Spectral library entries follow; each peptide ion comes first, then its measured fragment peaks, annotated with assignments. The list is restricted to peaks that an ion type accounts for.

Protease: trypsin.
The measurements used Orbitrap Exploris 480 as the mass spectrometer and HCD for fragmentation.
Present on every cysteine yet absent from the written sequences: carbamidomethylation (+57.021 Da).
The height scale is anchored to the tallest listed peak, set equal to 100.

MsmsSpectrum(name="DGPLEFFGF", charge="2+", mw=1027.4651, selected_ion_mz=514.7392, moz=np.array([120.081, 166.086, 223.107, 267.149, 270.108, 295.143, 355.197, 512.232, 370.176, 659.305, 517.247, 205.098, 340.187, 277.118, 252.097, 365.181, 484.242, 155.081, 397.209, 487.257, 383.194, 102.055, 352.168, 173.056]), I=np.array([100, 56, 47, 27, 19, 12, 9, 8, 8, 7, 7, 7, 6, 4, 4, 4, 4, 4, 4, 3, 3, 3, 3, 3]), ann=["imm F", "y(1)", "y(2)", "FF-CO internal", "b(3)", "FF internal", "a(4)", "b(5)", "y(3)", "b(6)", "y(4)", "y(2)-H2O", "PLE internal", "EF internal", "b(3)-H2O", "b(4)-H2O", "a(5)", "GP internal", "GPLE internal", "PLEF internal", "b(4)", "imm E", "y(3)-H2O", "b(2)"])
Certainty: 99%

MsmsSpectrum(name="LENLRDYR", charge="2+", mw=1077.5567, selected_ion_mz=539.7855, moz=np.array([338.182, 741.388, 819.408, 418.721, 175.119, 531.273, 215.139, 948.451, 243.133, 102.055, 904.450, 136.075, 321.155, 499.263, 530.780, 357.176, 592.283, 626.362, 705.365, 112.087, 453.209, 410.209, 724.361, 876.456, 158.092]), I=np.array([100, 95, 9, 8, 8, 6, 5, 4, 4, 3, 3, 2, 2, 2, 2, 2, 2, 2, 2, 2, 2, 2, 2, 1, 1]), ann=["y(2)", "b(6)", "y(6)-NH3", "y(6) 2+", "y(1)", "p-NH3 2+", "a(2)", "y(7)-NH3", "b(2)", "imm E", "b(7)", "imm Y", "y(2)-NH3", "NLRD internal", "p-H2O 2+", "b(3)", "y(4)-NH3", "b(5)", "y(5)-NH3", "imm R-NH3", "y(3)", "y(6)-NH3 2+", "b(6)-NH3", "a(7)", "y(1)-NH3"])
Certainty: 98%

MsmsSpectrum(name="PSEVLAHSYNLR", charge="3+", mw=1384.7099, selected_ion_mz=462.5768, moz=np.array([644.834, 652.340, 110.071, 789.398, 860.435, 395.202, 217.081, 316.150, 536.798, 157.097, 487.263, 565.308, 601.319, 973.520, 635.828, 185.092, 430.721, 592.314, 456.572, 413.200, 314.134, 367.695, 175.119, 386.198, 597.321, 429.234, 296.124, 229.118, 1072.595, 411.215, 421.717, 189.086, 771.388, 209.102, 478.258, 569.329, 167.081, 185.165, 201.123, 342.203, 213.159, 527.793, 288.204, 579.314, 634.329, 324.192, 842.428, 271.174, 322.186, 284.196, 102.055]), I=np.array([100, 79, 58, 51, 46, 41, 30, 30, 27, 27, 23, 22, 22, 20, 19, 19, 17, 15, 14, 13, 11, 10, 10, 9, 8, 7, 7, 6, 6, 6, 6, 5, 5, 5, 4, 4, 4, 4, 4, 3, 3, 3, 3, 3, 2, 2, 2, 2, 2, 2, 2]), ann=["y(11) 2+", "y(5)", "imm H", "y(6)", "y(7)", "y(6) 2+", "SE internal", "SEV internal", "y(9) 2+", "a(2)", "y(8) 2+", "y(4)", "y(10) 2+", "y(8)", "y(11)-H2O 2+", "b(2)", "y(7) 2+", "y(10)-H2O 2+", "p-H2O 3+", "b(4)", "b(3)", "b(7) 2+", "y(1)", "y(6)-H2O 2+", "b(6)", "SEVL internal", "b(3)-H2O", "EV internal", "y(9)", "b(8) 2+", "y(7)-H2O 2+", "SE-CO internal", "y(6)-H2O", "AH internal", "y(8)-H2O 2+", "a(6)", "b(2)-H2O", "VL-CO internal", "EV-CO internal", "EVL internal", "VL internal", "y(9)-H2O 2+", "y(2)", "b(6)-H2O", "y(5)-H2O", "EVL-H2O internal", "y(7)-H2O", "y(2)-NH3", "LAH internal", "VLA internal", "imm E"])
Certainty: 99%